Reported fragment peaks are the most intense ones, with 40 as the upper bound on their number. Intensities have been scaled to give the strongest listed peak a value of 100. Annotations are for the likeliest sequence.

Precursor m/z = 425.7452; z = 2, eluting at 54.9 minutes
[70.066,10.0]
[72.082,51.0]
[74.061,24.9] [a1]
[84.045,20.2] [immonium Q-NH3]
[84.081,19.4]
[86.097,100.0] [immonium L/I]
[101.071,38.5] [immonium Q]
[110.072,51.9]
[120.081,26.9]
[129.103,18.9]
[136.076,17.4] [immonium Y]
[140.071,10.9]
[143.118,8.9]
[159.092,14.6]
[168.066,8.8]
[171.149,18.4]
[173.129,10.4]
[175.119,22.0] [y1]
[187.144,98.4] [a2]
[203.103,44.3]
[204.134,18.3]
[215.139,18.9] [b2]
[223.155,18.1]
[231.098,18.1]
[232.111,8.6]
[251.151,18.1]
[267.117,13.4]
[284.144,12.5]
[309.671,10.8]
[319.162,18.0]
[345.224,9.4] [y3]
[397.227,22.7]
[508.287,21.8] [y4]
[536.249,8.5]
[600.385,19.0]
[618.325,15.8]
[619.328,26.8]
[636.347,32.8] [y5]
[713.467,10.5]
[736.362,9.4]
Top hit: TLQYLGR
P(correct): 0.98
Mods: none
Chemical formula: C38H63N11O11
Precursor mass error: +5.9 ppm
Intensity explained: 43%
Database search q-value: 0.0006
Taxon: Mus musculus
Neutral mass: 849.476 Da
Order not fixed by the main ion series: T1-L2, L5-G6

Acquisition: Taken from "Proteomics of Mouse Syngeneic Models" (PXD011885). The sample was obtained from Mus musculus. Lysis in 100 mM sodium carbonate; 20,000 g pellet as membrane fraction solubilised in RIPA; FASP digestion with trypsin/LysC; nano-LC C18 EASY-Spray column on Q Exactive, label-free (LFQ). Sample details: strain: LLCsr; tumor type: lung cancer; extract: membrane-enriched fraction. The proteins had been digested by trypsin. Fragmentation: HCD; instrument: Q Exactive.